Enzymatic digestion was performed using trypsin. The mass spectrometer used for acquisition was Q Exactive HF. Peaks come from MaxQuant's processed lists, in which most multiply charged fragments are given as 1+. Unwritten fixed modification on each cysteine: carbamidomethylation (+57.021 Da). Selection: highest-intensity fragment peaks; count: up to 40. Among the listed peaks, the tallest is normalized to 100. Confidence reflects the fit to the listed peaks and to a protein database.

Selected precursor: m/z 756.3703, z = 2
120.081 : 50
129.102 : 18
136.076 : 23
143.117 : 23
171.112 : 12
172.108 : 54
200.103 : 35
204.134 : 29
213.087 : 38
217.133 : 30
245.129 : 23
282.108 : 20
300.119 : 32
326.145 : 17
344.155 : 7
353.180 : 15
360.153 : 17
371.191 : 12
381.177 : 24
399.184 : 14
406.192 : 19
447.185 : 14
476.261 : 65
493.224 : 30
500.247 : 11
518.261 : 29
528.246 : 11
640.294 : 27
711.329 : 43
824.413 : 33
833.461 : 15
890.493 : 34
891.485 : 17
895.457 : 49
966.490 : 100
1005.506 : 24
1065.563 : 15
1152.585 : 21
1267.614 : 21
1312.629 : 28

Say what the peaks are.
204.134 y2 +GK; 406.192 y4 +SD; 493.224 y5 +S; 640.294 y6 +F; 711.329 y7 +A; 824.413 y8 +L; 895.457 y9 +A; 966.490 y10 +A; 1065.563 y11 +V; 1152.585 y12 +S; 1267.614 y13 +D; 245.129 b2 +FP; 360.153 b3 +D; 447.185 b4 +S; 129.102 y1-H2O; 528.246 b5-H2O; 217.133 a2; 143.117 internal VA-CO; 171.112 internal VA; 213.087 internal PD; 282.108 internal PDS-H2O; 300.119 internal PDS; 399.184 internal PDSV; 120.081 imm. F

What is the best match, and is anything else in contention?
#1 FPDSVAALAFSSDGK (almost certain, 99%)

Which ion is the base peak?
m/z 966.490 is y10: the last 10 residues (AALAFSSDGK), charge 1+.

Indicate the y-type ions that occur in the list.
y2, y4, y5, y6, y7, y8, y9, y10, y11, y12 and y13.

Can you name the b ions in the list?
b2, b3 and b4.